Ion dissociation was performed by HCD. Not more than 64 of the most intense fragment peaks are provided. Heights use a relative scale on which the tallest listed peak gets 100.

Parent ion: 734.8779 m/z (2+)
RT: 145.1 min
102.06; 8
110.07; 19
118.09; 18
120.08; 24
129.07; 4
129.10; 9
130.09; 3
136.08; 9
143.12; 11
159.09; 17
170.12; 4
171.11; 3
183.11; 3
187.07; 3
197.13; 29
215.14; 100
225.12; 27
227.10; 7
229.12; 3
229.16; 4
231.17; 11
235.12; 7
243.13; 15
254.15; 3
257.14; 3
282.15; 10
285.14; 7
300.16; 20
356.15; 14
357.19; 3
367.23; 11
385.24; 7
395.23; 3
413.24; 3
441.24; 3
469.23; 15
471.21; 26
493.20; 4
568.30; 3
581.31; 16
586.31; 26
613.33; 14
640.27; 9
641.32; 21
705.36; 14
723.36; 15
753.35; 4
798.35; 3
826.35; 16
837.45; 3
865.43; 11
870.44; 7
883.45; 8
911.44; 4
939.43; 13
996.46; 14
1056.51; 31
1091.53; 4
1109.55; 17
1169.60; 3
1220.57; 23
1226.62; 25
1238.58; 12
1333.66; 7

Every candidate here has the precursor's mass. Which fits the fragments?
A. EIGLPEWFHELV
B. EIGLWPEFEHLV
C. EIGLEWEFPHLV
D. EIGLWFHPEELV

D, peptide EIGLWFHPEELV. The b and y ions that match come to 10 for A, 10 for B, 9 for C and 14 for D.

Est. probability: 0.99
Interpreted peaks: 215.14 (a2); 1056.51 (y8); 225.12 (b2-H2O); 586.31 (y5); 471.21 (int. WFH); 1226.62 (y10); 120.08 (imm(F)); 1220.57 (b10-H2O); 300.16 (b3); 110.07 (imm(H)); 118.09 (y1); 1109.55 (b9); 159.09 (imm(W)); 581.31 (b5-H2O); 243.13 (b2); 469.23 (int. PEEL); 723.36 (y6); 356.15 (int. PEE); 705.36 (y6-H2O); 1238.58 (b10); 143.12 (int. IG-CO); 231.17 (y2); 865.43 (b7-H2O); 282.15 (b3-H2O); 102.06 (a1); 883.45 (b7); 235.12 (int. HP); 870.44 (y7); 227.10 (int. PE); 1333.66 (b11-H2O); 285.14 (int. FH); 385.24 (a4); 493.20 (int. HPEE); 1091.53 (b9-H2O); 395.23 (b4-H2O); 568.30 (y5-H2O); 257.14 (int. FH-CO); 171.11 (int. IG); 413.24 (b4); 357.19 (int. GLW); 1169.60 (y9)